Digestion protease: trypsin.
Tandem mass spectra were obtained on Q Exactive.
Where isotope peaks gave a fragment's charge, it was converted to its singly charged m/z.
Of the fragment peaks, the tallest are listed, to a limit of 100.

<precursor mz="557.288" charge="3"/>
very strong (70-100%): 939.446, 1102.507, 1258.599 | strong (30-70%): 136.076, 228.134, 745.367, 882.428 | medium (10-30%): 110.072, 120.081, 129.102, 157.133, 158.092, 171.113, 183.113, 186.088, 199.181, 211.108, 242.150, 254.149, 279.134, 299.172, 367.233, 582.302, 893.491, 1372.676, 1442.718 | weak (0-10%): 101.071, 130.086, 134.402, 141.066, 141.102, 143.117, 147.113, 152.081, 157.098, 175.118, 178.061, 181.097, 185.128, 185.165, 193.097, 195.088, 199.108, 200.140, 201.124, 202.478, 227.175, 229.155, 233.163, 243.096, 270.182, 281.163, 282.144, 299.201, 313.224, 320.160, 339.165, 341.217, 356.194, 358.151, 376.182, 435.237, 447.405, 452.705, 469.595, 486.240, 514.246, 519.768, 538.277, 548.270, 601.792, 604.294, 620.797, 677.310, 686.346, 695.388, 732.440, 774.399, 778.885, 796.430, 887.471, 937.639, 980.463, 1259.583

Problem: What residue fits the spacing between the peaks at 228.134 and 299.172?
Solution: A gap of 71.038 fits alanine (A), residue mass 71.037.

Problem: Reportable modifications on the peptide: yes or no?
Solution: No, none to report.

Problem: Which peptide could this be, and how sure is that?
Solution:
- LNALGVYGHYFRPY - 99%

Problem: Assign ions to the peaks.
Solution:
| m/z | ion |
|---|---|
| 279.134 | y(2) |
| 435.237 | y(3) |
| 582.302 | y(4) |
| 745.367 | y(5) |
| 882.428 | y(6) |
| 939.446 | y(7) |
| 1102.507 | y(8) |
| 1258.599 | y(10) |
| 686.346 | y(11)²⁺ |
| 1442.718 | y(12) |
| 778.885 | y(13)²⁺ |
| 228.134 | b(2) |
| 299.172 | b(3) |
| 211.108 | b(2)-NH3 |
| 281.163 | b(3)-H2O |
| 282.144 | b(3)-NH3 |
| 200.140 | a(2) |
| 129.102 | internal-GV-CO |
| 143.117 | internal-LG-CO |
| 157.098 | internal-GV |
| 157.133 | internal-AL-CO |
| 158.092 | internal-NA-CO |
| 171.113 | internal-LG |
| 185.128 | internal-AL |
| 186.088 | internal-NA |
| 195.088 | internal-GH |
| 242.150 | internal-ALG |
| 270.182 | internal-LGV |
| 320.160 | internal-GVY |
| 341.217 | internal-ALGV |
| 356.194 | internal-NALG |
| 358.151 | internal-YGH |
| 604.294 | internal-HYFR |
| 110.072 | immonium H |
| 120.081 | immonium F |
| 136.076 | immonium Y |

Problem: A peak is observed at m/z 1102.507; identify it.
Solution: The peak at m/z 1102.507 is y(8): the last 8 residues (YGHYFRPY), charge 1+.

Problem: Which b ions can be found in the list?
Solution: b2 and b3.

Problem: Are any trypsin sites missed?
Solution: None.